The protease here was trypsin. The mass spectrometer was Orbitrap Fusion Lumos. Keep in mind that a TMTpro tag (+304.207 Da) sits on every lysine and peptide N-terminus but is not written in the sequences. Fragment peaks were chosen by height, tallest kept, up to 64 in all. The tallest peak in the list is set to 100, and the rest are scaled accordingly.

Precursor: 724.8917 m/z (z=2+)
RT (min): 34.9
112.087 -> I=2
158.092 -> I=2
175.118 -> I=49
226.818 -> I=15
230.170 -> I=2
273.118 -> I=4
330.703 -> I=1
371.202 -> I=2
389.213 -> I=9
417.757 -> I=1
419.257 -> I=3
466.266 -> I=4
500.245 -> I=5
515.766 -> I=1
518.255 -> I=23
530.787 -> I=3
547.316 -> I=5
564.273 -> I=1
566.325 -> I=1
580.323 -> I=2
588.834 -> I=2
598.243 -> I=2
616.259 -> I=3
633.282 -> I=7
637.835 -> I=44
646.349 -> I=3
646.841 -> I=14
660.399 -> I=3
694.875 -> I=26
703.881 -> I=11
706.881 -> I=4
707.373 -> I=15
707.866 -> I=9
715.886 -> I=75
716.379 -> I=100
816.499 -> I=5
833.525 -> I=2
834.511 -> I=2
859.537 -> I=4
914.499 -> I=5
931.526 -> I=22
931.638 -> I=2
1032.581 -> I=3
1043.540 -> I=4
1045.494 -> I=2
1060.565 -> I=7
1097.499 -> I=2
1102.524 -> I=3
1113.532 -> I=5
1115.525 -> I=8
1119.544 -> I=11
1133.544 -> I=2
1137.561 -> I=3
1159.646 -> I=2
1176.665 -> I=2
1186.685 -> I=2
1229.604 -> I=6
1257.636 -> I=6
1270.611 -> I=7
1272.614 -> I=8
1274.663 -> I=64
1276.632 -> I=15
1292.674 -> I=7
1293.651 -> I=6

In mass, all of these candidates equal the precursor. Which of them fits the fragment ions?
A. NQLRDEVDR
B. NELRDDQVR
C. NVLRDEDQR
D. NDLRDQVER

A = NQLRDEVDR.

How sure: 99%
Peak annotations:
- imm(R-NH3), 112.087
- y1-NH3+, 158.092
- y1+, 175.118
- y2-NH3+, 273.118
- y3-H2O+, 371.202
- y3+, 389.213
- b1+, 419.257
- b5++, 466.266
- y4-H2O+, 500.245
- y8++, 515.766
- y4+, 518.255
- b6++, 530.787
- b2+, 547.316
- b7++, 580.323
- y5-NH3+, 616.259
- y5+, 633.282
- b8++, 637.835
- b3+, 660.399
- prec-H2O++, 715.886
- prec-NH3++, 716.379
- b4+, 816.499
- b5-NH3+, 914.499
- b5+, 931.526
- b6-NH3+, 1043.540
- b6+, 1060.565
- b7+, 1159.646
- b8-NH3+, 1257.636
- b8+, 1274.663